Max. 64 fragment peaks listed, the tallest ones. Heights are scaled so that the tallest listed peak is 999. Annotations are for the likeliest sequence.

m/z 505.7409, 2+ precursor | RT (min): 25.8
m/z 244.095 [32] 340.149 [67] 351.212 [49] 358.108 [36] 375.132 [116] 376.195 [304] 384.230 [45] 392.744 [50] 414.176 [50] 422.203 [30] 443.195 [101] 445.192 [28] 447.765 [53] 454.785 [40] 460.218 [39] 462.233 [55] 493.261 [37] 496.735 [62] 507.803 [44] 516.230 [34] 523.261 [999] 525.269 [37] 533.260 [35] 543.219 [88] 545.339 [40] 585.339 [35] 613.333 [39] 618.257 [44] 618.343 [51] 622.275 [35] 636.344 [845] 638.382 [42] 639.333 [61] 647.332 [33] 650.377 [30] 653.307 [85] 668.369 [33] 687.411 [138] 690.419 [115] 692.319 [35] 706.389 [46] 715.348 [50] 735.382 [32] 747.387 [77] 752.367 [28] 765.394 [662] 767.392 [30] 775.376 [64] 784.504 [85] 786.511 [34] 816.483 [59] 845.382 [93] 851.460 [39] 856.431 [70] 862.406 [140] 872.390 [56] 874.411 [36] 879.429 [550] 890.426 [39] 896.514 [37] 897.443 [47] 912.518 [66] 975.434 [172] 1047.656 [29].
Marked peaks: 376.195 = y3 | 523.261 = y4 | 636.344 = y5 | 765.394 = y6 | 879.429 = y7 | 375.132 = b3 | 862.406 = y7-NH3 | 358.108 = b3-NH3 | 618.257 = b5-NH3 | 496.735 = precursor-H2O++ | 462.233 = internal LFSN
Candidate: MNELFSNR
P(correct): 99%
Competing matches: none close
Formula: C42H67N13O14S
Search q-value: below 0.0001
Observed mass: 1009.467 Da

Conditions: Source organism: Flavobacterium johnsoniae. Protease: trypsin. The instrument was timsTOF Pro.